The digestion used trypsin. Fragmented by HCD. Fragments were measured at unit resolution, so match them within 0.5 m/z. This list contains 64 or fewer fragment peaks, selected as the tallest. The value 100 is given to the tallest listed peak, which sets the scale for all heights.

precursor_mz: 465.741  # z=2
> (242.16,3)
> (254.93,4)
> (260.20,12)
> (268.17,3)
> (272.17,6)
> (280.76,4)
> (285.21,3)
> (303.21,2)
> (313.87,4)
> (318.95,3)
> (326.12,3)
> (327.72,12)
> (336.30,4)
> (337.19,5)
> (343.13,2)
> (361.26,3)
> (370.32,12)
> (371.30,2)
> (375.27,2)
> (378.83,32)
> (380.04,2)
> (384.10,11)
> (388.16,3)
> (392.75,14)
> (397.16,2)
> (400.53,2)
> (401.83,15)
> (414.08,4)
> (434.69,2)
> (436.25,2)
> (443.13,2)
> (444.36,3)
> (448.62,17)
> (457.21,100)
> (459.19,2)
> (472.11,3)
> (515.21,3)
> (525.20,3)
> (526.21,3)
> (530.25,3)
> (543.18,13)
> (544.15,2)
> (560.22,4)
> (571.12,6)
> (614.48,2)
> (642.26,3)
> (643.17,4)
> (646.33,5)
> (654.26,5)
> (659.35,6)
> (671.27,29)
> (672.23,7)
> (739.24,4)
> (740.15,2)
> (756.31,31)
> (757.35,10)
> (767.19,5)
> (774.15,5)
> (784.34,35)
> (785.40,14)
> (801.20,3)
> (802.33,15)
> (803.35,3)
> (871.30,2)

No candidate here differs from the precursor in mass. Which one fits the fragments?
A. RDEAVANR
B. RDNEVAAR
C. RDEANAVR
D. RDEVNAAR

Select A (RDEAVANR). Compare the matched b and y ions: 11 for A, 9 for B, 9 for C and 9 for D.

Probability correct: 0.98
Marked peaks: b2-NH3 254.93, y3-NH3 343.13, b7++ or y7-H2O++ 378.83, b3-NH3 384.10, b4 472.11, y5 530.25, a5 543.18, b5 571.12, y6 659.35, b7-NH3 739.24, b7-NH3 isotope 740.15, b7 756.31, b7 isotope 757.35